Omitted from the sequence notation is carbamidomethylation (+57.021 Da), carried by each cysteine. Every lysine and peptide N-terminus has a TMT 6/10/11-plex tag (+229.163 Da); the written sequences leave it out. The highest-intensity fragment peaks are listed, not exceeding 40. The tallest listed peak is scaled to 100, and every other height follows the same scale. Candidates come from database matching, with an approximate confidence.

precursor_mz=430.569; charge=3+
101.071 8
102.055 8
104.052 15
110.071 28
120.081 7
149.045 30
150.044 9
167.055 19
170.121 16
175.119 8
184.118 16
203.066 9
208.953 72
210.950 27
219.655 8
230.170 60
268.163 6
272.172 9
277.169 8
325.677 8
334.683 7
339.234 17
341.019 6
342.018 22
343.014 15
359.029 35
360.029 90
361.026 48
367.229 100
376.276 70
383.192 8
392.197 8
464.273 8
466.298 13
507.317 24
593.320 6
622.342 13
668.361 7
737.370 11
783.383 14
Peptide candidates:
#1 HVSDDMK, probability 0.99
PTMs: only the fixed ones
Theoretical neutral mass: 1288.6851 Da
Cleavages seen: 6 of 6
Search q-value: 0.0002
Protein's organism: Rattus norvegicus
Residues the ladder does not order: none
Annotation: imm(M) (104.052), imm(H) (110.071), b1++ (184.118), internal SD (203.066), tag ion (230.170), b3-H2O++ (268.163), b3++ (277.169), b4-H2O++ (325.677), b4++ (334.683), a1 (339.234), b1 (367.229), y1 (376.276), b5-H2O++ (383.192), b5++ (392.197), b2 (466.298), y2 (507.317), y3 (622.342), b4 (668.361), y4 (737.370), b5 (783.383)

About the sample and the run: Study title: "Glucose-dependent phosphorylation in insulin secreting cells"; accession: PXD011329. Organism(s): Rattus norvegicus. The sample: strain: INS-1E; material: cell lysate; medium: Krebs-Ringer bicarbonate HEPES buffer; extract: TiO2 phosphopeptide-enriched; multiplexed conditions: high glucose 16.7 mM and low glucose 2.5 mM at 5, 30 and 60 min. Peptides were produced with trypsin as the protease. Instrument: LTQ Orbitrap Elite.